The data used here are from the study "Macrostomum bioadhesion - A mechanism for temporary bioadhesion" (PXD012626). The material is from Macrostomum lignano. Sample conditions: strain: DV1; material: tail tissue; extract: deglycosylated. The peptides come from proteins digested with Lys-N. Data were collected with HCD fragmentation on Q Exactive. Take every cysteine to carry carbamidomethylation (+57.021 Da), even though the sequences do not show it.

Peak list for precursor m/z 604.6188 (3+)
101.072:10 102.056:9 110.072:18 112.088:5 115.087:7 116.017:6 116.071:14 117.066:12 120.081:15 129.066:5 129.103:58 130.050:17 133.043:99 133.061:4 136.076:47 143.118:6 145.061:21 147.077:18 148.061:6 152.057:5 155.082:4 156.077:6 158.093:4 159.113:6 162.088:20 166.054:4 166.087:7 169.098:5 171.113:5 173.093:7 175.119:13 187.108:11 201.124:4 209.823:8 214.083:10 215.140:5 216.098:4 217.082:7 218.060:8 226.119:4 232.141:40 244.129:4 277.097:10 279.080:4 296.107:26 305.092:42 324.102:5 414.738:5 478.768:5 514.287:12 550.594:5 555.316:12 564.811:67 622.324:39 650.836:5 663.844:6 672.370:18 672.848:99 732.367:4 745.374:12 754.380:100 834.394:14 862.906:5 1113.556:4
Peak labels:
754.380 y13++
133.043 imm C(cam)
672.848 y12++
564.811 y10++
136.076 imm Y
305.092 b3
232.141 y2
622.324 y11++
296.107 int(CY-CO)
145.061 b2
672.370 y6
834.394 y14++
175.119 y1
514.287 y9++
117.066 a2
745.374 y13-H2O++
277.097 a3
101.072 imm Q
102.056 imm E
218.060 int(GC)
173.093 int(TA)
217.082 int(TD)
663.844 y12-H2O++
478.768 y8++
112.088 imm R-NH3
324.102 int(CY)
862.906 y15++
414.738 y7++
215.140 int(TI)
155.082 int(TA-H2O)
158.093 y1-NH3
Assignment: SGCYTDTAQRPTIEGR
Est. probability: 0.99
PTMs: only the fixed ones
Calculated mass: 1810.8268 Da
Backbone bonds with an ion: 12 of 15
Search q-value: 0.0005
Specificity: one end was not made by the enzyme
Order not fixed by the main ion series: P11-E14